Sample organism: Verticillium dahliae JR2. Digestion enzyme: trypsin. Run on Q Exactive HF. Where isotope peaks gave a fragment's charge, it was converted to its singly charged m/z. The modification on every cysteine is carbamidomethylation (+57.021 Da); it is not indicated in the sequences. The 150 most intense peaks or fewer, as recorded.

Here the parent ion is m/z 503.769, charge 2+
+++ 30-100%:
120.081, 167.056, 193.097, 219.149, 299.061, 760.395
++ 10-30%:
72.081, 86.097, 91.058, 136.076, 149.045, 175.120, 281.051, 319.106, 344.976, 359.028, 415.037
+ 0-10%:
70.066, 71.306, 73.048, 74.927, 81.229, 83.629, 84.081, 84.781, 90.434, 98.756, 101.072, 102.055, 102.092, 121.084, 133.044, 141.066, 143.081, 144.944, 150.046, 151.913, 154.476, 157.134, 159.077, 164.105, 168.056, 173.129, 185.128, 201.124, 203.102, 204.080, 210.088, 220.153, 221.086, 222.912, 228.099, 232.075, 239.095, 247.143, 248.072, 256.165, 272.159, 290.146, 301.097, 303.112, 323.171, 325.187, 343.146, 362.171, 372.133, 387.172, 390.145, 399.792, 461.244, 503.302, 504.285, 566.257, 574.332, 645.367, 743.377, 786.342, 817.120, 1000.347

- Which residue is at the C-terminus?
  R = arginine.

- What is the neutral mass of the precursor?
  A neutral mass of 1005.523 Da follows from (m/z − 1.00728) × 2.

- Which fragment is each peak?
  y1 175.120, y4 461.244, y5 574.332, y6 645.367, y7 760.395, b2 247.143, b3 362.171, y7-NH3 743.377, a2 219.149, Imm-V 72.081, Imm-L/I 86.097, Imm-F 120.081, Imm-F isotope 121.084, a2 isotope 220.153

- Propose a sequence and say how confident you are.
  FVDALNATR (high, 98%)

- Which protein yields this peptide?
  Heat shock protein 60 (BJF96_g241, A0AA44WSX1), residues 428 to 436; number of other genes with the same peptide: 1.

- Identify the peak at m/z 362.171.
  The identity of the m/z 362.171 peak is b3: the first 3 residues (FVD), charge 1+.